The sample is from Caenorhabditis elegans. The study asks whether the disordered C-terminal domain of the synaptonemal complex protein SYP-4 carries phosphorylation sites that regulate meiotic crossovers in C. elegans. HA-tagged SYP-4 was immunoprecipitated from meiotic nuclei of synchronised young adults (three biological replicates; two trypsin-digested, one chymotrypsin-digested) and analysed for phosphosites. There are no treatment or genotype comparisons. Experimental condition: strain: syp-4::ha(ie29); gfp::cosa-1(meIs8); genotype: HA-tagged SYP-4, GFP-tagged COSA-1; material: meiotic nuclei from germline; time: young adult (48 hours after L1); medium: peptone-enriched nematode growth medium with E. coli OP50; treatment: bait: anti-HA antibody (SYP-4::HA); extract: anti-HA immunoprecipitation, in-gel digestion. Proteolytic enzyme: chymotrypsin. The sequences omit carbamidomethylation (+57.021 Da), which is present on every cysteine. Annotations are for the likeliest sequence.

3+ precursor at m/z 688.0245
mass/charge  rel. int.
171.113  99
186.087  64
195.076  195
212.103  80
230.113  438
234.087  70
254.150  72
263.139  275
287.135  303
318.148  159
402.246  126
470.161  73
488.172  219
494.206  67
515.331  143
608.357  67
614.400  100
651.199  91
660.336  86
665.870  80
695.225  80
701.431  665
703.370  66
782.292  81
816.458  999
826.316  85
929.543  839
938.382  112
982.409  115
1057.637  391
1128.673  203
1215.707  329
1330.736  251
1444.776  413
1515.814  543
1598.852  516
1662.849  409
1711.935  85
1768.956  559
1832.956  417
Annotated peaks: {"402.246": "y3", "515.331": "y4", "614.400": "y5", "701.431": "y6", "816.458": "y7", "929.543": "y8", "1057.637": "y9", "1128.673": "y10", "1215.707": "y11", "608.357": "y11++", "1330.736": "y12", "665.870": "y12++", "1444.776": "y13", "1515.814": "y14", "1662.849": "y15", "1832.956": "y17", "230.113": "b2", "287.135": "b3", "1598.852": "y15-CH4SO", "1711.935": "y16-CH4SO", "1768.956": "y17-CH4SO", "212.103": "b2-H2O", "171.113": "internal GI", "186.087": "internal QG", "318.148": "internal GIM[Oxidation]"}
Candidate: TQGIM[Oxidation]ANDSAKIDSVIRNL - near certain
Calculated mass: 2061.0525 Da | Source protein: Small-subunit processome Utp12 domain-containing protein (CELE_T10B5.3, O76407) | Observed mass: 2061.052 Da | Order not fixed by the main ion series: T1-Q2, R17-L19